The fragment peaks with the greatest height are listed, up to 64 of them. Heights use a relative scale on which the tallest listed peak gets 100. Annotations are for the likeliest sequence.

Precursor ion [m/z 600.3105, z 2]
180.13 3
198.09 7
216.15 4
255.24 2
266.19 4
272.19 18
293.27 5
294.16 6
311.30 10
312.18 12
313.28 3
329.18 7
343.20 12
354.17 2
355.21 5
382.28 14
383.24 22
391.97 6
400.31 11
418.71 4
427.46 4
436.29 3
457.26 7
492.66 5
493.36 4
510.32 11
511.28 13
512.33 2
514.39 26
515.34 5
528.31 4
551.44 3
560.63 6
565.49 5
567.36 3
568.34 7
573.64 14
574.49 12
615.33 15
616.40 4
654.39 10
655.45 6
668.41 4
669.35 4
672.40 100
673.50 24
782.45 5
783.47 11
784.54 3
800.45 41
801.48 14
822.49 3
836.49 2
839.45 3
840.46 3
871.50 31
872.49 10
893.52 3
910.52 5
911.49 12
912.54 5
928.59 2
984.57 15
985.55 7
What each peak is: 272.19 = y2 +PR, 343.20 = y3 +A, 457.26 = y4 +N, 514.39 = y5 +G, 615.33 = y6 +T, 672.40 = y7 +G, 800.45 = y8 +Q, 871.50 = y9 +A, 436.29 = y9^2+, 984.57 = y10 +L, 216.15 = b2 +QS, 329.18 = b3 +L, 400.31 = b4 +A, 528.31 = b5 +Q, 928.59 = b10, 255.24 = y2-17, 654.39 = y7-18, 782.45 = y8-18, 783.47 = y8-17, 198.09 = b2-18, 311.30 = b3-18, 312.18 = b3-17, 382.28 = b4-18, 383.24 = b4-17, 510.32 = b5-18, 511.28 = b5-17, 567.36 = b6-18, 568.34 = b6-17, 668.41 = b7-18, 669.35 = b7-17, 839.45 = b9-18, 840.46 = b9-17, 910.52 = b10-18, 911.49 = b10-17, 512.33 = b5-17 13C, 515.34 = y5 13C, 616.40 = y6 13C, 673.50 = y7 13C, 784.54 = y8-17 13C, 801.48 = y8 13C, 872.49 = y9 13C, 912.54 = b10-17 13C, 985.55 = y10 13C
Candidate peptides: {"QSLAQGTGNAPR": 0.99}
Formula: C48H82N18O18; Monoisotopic mass: 1198.6054 Da; Mass error: +0.8 ppm; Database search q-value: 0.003; From protein: General secretion pathway protein D (gspD, Q1D9E0); Precursor neutral mass: 1198.606 Da

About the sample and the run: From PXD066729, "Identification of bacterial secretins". Experimental condition: organism: Myxococcus xanthus; strain: DK1622; material: cell envelope. Enzymatic digestion was performed using trypsin. How were the spectra acquired? On LTQ Orbitrap Elite, using CID. MS2 resolution: low (0.5 m/z tolerance).